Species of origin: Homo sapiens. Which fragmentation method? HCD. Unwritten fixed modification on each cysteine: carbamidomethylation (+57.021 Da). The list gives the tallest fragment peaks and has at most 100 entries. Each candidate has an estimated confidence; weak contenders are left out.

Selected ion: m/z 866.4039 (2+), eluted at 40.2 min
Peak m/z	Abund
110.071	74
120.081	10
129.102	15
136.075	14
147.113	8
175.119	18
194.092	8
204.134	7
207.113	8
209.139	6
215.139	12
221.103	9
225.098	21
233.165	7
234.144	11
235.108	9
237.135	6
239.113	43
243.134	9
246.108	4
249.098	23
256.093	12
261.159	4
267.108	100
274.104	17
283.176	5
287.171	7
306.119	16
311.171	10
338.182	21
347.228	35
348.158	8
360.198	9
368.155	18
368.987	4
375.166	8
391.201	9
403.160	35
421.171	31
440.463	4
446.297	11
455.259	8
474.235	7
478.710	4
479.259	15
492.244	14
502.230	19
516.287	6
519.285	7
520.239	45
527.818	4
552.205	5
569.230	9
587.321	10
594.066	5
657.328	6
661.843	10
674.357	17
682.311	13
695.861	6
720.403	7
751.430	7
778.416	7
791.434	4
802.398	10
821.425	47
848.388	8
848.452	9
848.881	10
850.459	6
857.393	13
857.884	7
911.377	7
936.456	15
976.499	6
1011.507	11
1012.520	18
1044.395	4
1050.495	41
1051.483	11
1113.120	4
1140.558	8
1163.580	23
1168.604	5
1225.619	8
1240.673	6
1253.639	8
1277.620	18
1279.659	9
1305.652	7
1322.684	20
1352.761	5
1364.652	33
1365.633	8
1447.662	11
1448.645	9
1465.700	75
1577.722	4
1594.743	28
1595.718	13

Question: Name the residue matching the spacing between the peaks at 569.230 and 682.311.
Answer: Subtraction gives 113.081, which matches the residue mass of leucine or isoleucine (L/I) (113.084).

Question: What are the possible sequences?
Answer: HETSNINDFSAGVANR
Estimated probability: 99%

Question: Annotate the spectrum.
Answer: H immonium = 110.071, F immonium = 120.081, y1 = 175.119, int(FS-CO) = 207.113, int(FS) = 235.108, a2 = 239.113, b2-H2O = 249.098, b2 = 267.108, y3 = 360.198, b3 = 368.155, int(DFSA) = 421.171, y5 = 516.287, b5-NH3 = 552.205, b5 = 569.230, y6 = 587.321, y7-NH3 = 657.328, y7 = 674.357, b6 = 682.311, y8 = 821.425, prec-H2O++ = 857.393, prec-NH3++ = 857.884, b8 = 911.377, y9 = 936.456, y10 = 1050.495, y11 = 1163.580, y12 = 1277.620, y13 = 1364.652, y14 = 1465.700, y15-NH3 = 1577.722, y15 = 1594.743

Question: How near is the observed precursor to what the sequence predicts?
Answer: Since the calculated m/z is 866.4059, the error works out to -2.3 ppm.